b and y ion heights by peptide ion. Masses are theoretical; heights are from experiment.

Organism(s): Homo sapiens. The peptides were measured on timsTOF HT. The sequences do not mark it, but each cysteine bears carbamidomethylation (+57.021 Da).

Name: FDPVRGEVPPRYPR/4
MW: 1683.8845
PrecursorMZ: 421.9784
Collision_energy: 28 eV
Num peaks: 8
263.103 56 b(2)
272.172 56 y(2)
393.224 64 y(6)++
442.759 98 y(7)++
507.280 70 y(8)++
535.791 100 y(9)++
613.841 70 y(10)++
688.389 47 y(5)

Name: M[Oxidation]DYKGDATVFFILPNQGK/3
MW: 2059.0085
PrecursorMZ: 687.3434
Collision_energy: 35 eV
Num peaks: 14
332.193 50 y(3)
426.133 48 b(3)
446.236 37 y(4)
543.289 32 y(5)
646.287 25 b(11)++
656.373 100 y(6)
726.276 35 b(6)
769.457 43 y(7)
797.313 33 b(7)
898.361 69 b(8)
916.525 43 y(8)
997.430 77 b(9)
1063.594 38 y(9)
1144.498 38 b(10)

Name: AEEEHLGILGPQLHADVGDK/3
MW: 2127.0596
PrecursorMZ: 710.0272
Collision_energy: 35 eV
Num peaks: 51
201.087 9 b(2)
262.140 10 y(2)
319.161 15 y(3)
330.130 18 b(3)
371.180 14 y(7)++
383.672 12 b(7)++
418.230 62 y(4)
427.722 4 y(8)++
440.214 14 b(8)++
459.172 7 b(4)
491.751 8 y(9)++
496.756 16 b(9)++
525.267 14 b(10)++
533.257 27 y(5)
540.278 37 y(10)++
568.788 33 y(11)++
573.793 17 b(11)++
596.231 64 b(5)
604.294 42 y(6)
625.330 15 y(12)++
637.822 23 b(12)++
681.872 15 y(13)++
694.364 10 b(13)++
709.315 40 b(6)
710.383 38 y(14)++
741.353 100 y(7)
762.894 18 b(14)++
766.337 28 b(7)
766.925 17 y(15)++
798.412 11 b(15)++
835.455 30 y(16)++
854.437 30 y(8)
855.926 14 b(16)++
879.421 25 b(8)
899.976 53 y(17)++
905.460 14 b(17)++
933.971 8 b(18)++
964.497 27 y(18)++
982.495 12 y(9)
991.484 51 b(19)++
992.505 16 b(9)
1029.019 11 y(19)++
1049.526 20 b(10)
1079.548 19 y(10)
1136.569 13 y(11)
1146.579 6 b(11)
1249.654 7 y(12)
1274.638 10 b(12)
1387.722 10 b(13)
1419.759 8 y(14)
1532.843 5 y(15)

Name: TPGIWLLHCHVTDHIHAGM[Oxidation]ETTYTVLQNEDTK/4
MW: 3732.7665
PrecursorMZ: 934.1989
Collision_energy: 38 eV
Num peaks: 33
248.160 33 y(2)
256.129 49 b(3)
369.213 26 b(4)
424.211 41 y(7)++
492.230 44 y(4)
524.269 48 y(9)++
539.779 59 b(9)++
555.293 62 b(5)
605.801 37 y(10)++
606.273 32 y(5)
608.308 57 b(10)++
657.842 38 b(11)++
668.377 28 b(6)
708.366 34 b(12)++
734.332 68 y(6)
765.880 19 b(13)++
781.461 26 b(7)
834.409 50 b(14)++
844.888 54 y(14)++
847.416 100 y(7)
890.951 36 b(15)++
908.917 69 y(16)++
918.520 21 b(8)
946.484 18 y(8)
959.481 96 b(16)++
977.447 47 y(17)++
1047.532 41 y(9)
1102.518 41 y(19)++
1161.549 25 b(20)++
1210.595 31 y(10)
1260.090 41 y(22)++
1262.597 15 b(22)++
1344.128 31 b(23)++

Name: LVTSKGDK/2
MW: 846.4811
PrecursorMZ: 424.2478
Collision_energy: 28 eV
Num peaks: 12
213.160 2 b(2)
262.140 3 y(2)
314.207 3 b(3)
319.161 11 y(3)
401.239 2 b(4)
447.256 14 y(4)
529.334 4 b(5)
534.288 27 y(5)
586.356 2 b(6)
635.336 100 y(6)
701.383 3 b(7)
734.404 19 y(7)

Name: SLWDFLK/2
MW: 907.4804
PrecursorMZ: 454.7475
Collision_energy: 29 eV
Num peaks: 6
260.197 100 y(2)
407.265 92 y(3)
502.230 33 b(4)
522.292 43 y(4)
708.372 77 y(5)
821.456 51 y(6)

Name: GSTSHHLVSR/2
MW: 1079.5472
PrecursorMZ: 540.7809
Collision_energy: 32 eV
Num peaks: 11
361.219 57 y(3)
470.199 29 b(5)
474.303 100 y(4)
607.258 12 b(6)
611.362 60 y(5)
720.342 29 b(7)
748.421 52 y(6)
819.411 31 b(8)
835.453 32 y(7)
906.443 28 b(9)
936.501 23 y(8)

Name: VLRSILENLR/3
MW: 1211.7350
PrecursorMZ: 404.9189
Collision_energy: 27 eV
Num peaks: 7
402.246 60 y(3)
456.293 50 b(4)
531.289 43 y(4)
557.341 100 y(9)++
569.377 44 b(5)
644.373 37 y(5)
844.489 46 y(7)

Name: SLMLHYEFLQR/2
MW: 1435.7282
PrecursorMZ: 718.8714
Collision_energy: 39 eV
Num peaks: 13
303.178 47 y(2)
332.164 60 b(3)
416.262 21 y(3)
445.248 32 b(4)
563.330 62 y(4)
582.307 42 b(5)
692.373 61 y(5)
745.370 27 b(6)
855.436 86 y(6)
992.495 100 y(7)
1021.481 16 b(8)
1105.579 40 y(8)
1236.619 28 y(9)

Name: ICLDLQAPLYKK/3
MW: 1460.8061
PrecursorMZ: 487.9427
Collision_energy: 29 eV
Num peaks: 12
274.122 55 b(2)
275.208 62 y(2)
324.708 100 y(5)++
438.271 27 y(3)
502.233 61 b(4)
615.317 31 b(5)
648.408 32 y(5)
719.445 73 y(6)
743.376 53 b(6)
847.504 40 y(7)
1075.615 91 y(9)
1188.699 71 y(10)

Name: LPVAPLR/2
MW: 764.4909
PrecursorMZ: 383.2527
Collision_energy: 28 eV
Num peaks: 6
381.250 26 b(4)
385.256 17 y(3)
456.293 44 y(4)
478.302 25 b(5)
555.361 100 y(5)
652.414 29 y(6)

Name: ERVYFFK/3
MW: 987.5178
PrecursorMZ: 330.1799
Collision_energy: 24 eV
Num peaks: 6
286.151 100 b(2)
294.181 71 y(2)
385.219 41 b(3)
441.250 32 y(3)
548.283 36 b(4)
604.313 29 y(4)

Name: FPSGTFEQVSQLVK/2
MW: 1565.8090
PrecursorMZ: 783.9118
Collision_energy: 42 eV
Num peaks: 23
245.128 26 b(2)
246.181 51 y(2)
332.160 54 b(3)
359.265 47 y(3)
389.182 44 b(4)
487.324 33 y(4)
490.230 25 b(5)
574.356 100 y(5)
637.298 33 b(6)
673.424 38 y(6)
766.341 31 b(7)
801.483 21 y(7)
894.399 34 b(8)
930.525 57 y(8)
993.468 53 b(9)
1077.594 47 y(9)
1080.500 26 b(10)
1178.642 44 y(10)
1208.558 58 b(11)
1235.663 31 y(11)
1321.642 18 b(12)
1322.695 27 y(12)
1419.748 20 y(13)

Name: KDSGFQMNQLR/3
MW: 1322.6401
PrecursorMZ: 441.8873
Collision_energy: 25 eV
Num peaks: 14
244.129 16 b(2)
288.203 7 y(2)
331.161 16 b(3)
388.183 41 b(4)
416.262 52 y(3)
454.700 16 b(8)++
497.250 11 y(8)++
530.305 97 y(4)
535.251 63 b(5)
661.345 100 y(5)
663.310 28 b(6)
789.404 16 y(6)
794.350 7 b(7)
908.393 11 b(8)